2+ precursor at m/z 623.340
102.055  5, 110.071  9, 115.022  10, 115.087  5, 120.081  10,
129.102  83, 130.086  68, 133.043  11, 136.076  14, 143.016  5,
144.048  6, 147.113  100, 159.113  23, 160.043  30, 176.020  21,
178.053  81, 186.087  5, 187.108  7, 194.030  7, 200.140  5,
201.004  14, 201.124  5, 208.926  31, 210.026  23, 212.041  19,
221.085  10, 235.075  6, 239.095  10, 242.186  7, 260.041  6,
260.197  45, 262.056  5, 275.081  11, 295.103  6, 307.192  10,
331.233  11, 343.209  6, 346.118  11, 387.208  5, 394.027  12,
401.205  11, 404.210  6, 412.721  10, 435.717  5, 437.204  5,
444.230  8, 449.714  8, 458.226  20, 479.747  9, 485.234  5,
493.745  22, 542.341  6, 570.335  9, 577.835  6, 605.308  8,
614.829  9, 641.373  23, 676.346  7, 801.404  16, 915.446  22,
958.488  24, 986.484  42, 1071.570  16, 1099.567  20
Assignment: SVRNIAC[Carbamidomethyl]NALK
Probability correct: 0.99
Modified residues: carbamidomethylation on C7; Matched intensity: 61%; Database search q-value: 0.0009; Species: Macrostomum lignano; Stretches of unproven order: S1-V2, N4-I5
Fragment assignments:
129.102  y1-H2O
130.086  y1-NH3
133.043  C(cam) immonium
147.113  y1
159.113  a2
186.087  int. NA
187.108  b2
242.186  y2-H2O
260.197  y2
275.081  int. C[Carbamidomethyl]N
331.233  y3
343.209  b3
346.118  int. AC[Carbamidomethyl]N
401.205  b7(2+)
449.714  b8-NH3(2+)
458.226  b8(2+)
485.234  b9-NH3(2+)
493.745  b9(2+)
542.341  a5
570.335  b5
605.308  y5
614.829  parent-NH3(2+)
641.373  b6
676.346  y6
801.404  b7
915.446  b8
958.488  a9
986.484  b9
1071.570  a10
1099.567  b10

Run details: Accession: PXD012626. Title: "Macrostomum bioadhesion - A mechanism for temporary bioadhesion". Sample source (organism): Macrostomum lignano. Conditions of this sample: strain: DV1; material: adhesive footprints. Digested with trypsin. Run on Q Exactive, fragmented with HCD.